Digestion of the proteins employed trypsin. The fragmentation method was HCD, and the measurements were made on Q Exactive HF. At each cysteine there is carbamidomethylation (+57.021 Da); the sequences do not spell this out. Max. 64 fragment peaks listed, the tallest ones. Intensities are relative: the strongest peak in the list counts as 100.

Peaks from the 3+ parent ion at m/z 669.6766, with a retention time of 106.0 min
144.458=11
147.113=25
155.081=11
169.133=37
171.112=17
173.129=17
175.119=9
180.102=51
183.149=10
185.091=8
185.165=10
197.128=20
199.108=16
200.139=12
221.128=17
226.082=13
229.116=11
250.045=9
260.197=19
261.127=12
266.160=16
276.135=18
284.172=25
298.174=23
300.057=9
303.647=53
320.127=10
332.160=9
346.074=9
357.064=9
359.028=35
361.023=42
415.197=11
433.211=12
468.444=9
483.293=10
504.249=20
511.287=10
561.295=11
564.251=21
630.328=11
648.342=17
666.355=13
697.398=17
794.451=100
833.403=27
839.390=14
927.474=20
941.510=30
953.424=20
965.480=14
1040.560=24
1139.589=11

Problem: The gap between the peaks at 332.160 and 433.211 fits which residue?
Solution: The observed gap, 101.051, agrees with the residue mass of threonine (T), 101.048.

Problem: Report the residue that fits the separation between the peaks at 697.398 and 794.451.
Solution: The separation is 97.053, consistent with proline (P) at residue mass 97.053.

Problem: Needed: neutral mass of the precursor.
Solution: That works out to 2006.008 Da: (m/z − 1.00728) × 3.

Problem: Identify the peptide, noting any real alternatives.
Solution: LM[Oxidation]ATMFQNLFPSINVHK
Probability: 0.99
Alternative assignments: nothing close

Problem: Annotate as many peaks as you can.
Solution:
147.11,y(1)
197.13,b(2)-CH4SO
261.13,b(2)
266.16,y(2)-H2O
284.17,y(2)
298.17,internal-PSI
320.13,internal-M[Oxidation]AT
332.16,b(3)
415.20,b(4)-H2O
433.21,b(4)
511.29,internal-PSINV
564.25,b(5)
648.34,parent-CH4SO+++
697.40,y(6)
794.45,y(7)
953.42,b(8)

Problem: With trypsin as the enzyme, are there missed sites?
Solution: None were missed.

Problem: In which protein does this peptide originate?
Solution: Suppressor of SWI4 1 homolog (PPAN, Q9NQ55, Homo sapiens), residues 155 to 171.

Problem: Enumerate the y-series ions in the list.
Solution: y1, y2, y6 and y7.

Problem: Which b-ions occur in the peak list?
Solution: b2, b3, b4, b5 and b8.